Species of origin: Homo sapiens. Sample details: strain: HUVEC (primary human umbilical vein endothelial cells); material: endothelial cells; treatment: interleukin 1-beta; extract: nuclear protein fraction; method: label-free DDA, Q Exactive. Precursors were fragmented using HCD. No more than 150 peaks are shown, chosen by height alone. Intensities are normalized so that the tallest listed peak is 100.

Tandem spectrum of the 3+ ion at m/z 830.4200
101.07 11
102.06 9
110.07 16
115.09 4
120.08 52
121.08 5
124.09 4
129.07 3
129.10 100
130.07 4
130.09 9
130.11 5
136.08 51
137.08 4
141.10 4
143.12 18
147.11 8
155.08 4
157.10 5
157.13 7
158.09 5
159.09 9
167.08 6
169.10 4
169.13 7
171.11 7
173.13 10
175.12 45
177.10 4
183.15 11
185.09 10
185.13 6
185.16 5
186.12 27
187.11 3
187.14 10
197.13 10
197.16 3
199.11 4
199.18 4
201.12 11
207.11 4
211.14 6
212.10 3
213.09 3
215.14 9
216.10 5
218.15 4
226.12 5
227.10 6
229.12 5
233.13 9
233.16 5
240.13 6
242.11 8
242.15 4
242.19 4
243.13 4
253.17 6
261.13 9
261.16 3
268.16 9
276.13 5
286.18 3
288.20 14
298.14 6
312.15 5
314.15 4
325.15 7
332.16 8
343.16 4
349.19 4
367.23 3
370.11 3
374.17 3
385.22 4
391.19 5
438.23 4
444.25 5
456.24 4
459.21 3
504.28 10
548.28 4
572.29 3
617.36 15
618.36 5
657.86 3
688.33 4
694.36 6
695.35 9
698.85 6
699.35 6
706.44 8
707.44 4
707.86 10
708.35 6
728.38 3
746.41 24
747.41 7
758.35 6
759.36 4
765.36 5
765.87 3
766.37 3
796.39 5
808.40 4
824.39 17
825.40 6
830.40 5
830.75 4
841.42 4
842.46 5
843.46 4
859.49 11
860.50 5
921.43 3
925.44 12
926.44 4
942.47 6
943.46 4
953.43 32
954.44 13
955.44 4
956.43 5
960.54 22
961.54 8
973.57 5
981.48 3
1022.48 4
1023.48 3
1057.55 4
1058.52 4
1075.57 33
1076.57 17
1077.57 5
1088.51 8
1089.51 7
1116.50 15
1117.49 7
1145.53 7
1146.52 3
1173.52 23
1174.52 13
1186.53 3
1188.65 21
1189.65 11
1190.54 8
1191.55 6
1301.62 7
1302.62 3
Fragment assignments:
Imm-E 102.06
Imm-F 120.08
Imm-F M+1 121.08
Imm-Y 136.08
Imm-Y M+1 137.08
y1-17 158.09
y1 175.12
internal-GK 186.12
internal-TI-28 187.14
internal-TI-18 197.13
internal-ID-28 201.12
internal-TI 215.14
internal-ID 229.12
internal-KI 242.19
internal-IE 243.13
b2-17 253.17
internal-YGK 349.19
y3-17 374.17
b3 385.22
y3 391.19
internal-DTIE 459.21
y4 504.28
b4 548.28
y5 617.36
y5 M+1 618.36
b5 695.35
b11-18^2+ 698.85
b11-18^2+ M+1 699.35
b11^2+ 707.86
b11^2+ M+1 708.35
y6-18 728.38
y6 746.41
y6 M+1 747.41
b12^2+ 765.36
a6 796.39
b6 824.39
b6 M+1 825.40
y7-17 842.46
y7-17 M+1 843.46
y7 859.49
y7 M+1 860.50
a7 925.44
a7 M+1 926.44
b7 953.43
b7 M+1 954.44
b7 M+2 955.44
y8 960.54
y8 M+1 961.54
y9-18 1057.55
y9 1075.57
y9 M+1 1076.57
y9 M+2 1077.57
a8 1088.51
a8 M+1 1089.51
b8 1116.50
b8 M+1 1117.49
a9 1145.53
a9 M+1 1146.52
b9 1173.52
b9 M+1 1174.52
y10 1188.65
y10 M+1 1189.65
b10 1301.62
b10 M+1 1302.62
Plausible peptides:
* LRDYFEEYGKIDTIEIITDR (99%)
Mods: none
Mass error: -4.2 ppm
Intensity explained: 56%
Observed mass: 2488.238 Da